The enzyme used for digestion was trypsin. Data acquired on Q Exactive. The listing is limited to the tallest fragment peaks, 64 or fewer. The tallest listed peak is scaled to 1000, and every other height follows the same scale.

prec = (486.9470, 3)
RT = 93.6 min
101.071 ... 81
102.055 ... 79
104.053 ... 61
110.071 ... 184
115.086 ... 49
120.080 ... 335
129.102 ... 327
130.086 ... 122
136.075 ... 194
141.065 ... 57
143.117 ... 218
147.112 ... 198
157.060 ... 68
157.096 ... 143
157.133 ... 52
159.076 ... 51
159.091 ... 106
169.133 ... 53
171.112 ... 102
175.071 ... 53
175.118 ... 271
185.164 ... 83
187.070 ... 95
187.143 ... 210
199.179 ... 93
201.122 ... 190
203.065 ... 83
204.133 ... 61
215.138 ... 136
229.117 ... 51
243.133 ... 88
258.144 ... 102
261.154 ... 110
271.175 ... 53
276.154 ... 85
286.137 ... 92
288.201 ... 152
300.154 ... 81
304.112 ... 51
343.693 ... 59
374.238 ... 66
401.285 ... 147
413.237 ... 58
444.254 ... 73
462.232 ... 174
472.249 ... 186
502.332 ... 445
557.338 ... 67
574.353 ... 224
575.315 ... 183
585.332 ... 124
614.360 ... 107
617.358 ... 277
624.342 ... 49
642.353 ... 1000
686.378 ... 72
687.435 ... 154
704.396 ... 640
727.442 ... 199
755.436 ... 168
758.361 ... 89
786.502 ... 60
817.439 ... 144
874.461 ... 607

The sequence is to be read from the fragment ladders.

Precursor (3+) at m/z 486.9470: neutral mass 1457.819 Da.

y ladder (C-terminus first), start = water + proton (19.018):
y1 175.118: +156.100 = R
y2 288.201: +113.083 = L/I
y3 401.285: +113.084 = L/I
y4 502.332: +101.047 = T
y5 617.358: +115.026 = D
y6 704.396: +87.038 = S
Taking the last y ion from MH+ leaves 754.43 = a stretch of undetermined residues

Starting from a proton (1.007), the b series reads from the N-terminus:
b ion 472.249: +471.242 = a stretch of undetermined residues
b ion 585.332: +113.083 = L/I
b ion 642.353: +57.021 = G
b ion 755.436: +113.083 = L/I

Together the steps give <gap 471.242>LGLSDTLLR, with each open stretch written as its mass. Leu and Ile weigh the same, so both are written L.

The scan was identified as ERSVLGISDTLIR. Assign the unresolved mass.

471.242: ERSV, 471.244 by calculation
Peptide mass: 1457.820 Da (calculated).

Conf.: almost certain
Peak identities: 175.118 (y1), 288.201 (y2), 401.285 (y3), 502.332 (y4), 617.358 (y5), 704.396 (y6), 472.249 (b4), 585.332 (b5), 642.353 (b6), 755.436 (b7), 271.175 (y2-NH3), 686.378 (y6-H2O), 343.693 (y6-H2O²⁺), 624.342 (b6-H2O), 102.055 (a1), 444.254 (a4), 557.338 (a5), 614.360 (a6), 727.442 (a7), 258.144 (internal-GIS), 304.112 (internal-SDT)